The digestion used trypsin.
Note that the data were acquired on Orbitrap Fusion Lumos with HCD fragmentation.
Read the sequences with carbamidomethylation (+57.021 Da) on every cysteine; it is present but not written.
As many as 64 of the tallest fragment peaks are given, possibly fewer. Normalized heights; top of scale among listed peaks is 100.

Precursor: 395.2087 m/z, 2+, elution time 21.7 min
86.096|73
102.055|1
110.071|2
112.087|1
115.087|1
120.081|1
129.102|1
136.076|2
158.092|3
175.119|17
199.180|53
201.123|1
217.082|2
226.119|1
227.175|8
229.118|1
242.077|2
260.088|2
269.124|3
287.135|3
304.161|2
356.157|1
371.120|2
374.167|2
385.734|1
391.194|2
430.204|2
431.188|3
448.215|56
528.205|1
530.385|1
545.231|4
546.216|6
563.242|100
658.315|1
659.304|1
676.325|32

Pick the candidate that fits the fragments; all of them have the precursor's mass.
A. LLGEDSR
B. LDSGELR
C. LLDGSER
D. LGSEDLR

Candidate C. The number of matched b and y ions is 4 for A, 3 for B, 7 for C and 2 for D.

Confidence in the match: 0.99
Fragment assignments: y1 = 175.119 | y2 = 304.161 | y3 = 391.194 | y4 = 448.215 | y5 = 563.242 | y6 = 676.325 | b2 = 227.175 | y1-NH3 = 158.092 | y2-NH3 = 287.135 | y3-NH3 = 374.167 | y4-H2O = 430.204 | y4-NH3 = 431.188 | y5-H2O = 545.231 | y5-NH3 = 546.216 | y6-H2O = 658.315 | y6-NH3 = 659.304 | a2 = 199.180 | internal LD-CO = 201.123 | internal SE = 217.082 | internal LD = 229.118 | internal DGS-H2O = 242.077 | internal DGS = 260.088 | immonium L/I = 86.096 | immonium E = 102.055 | immonium R-NH3 = 112.087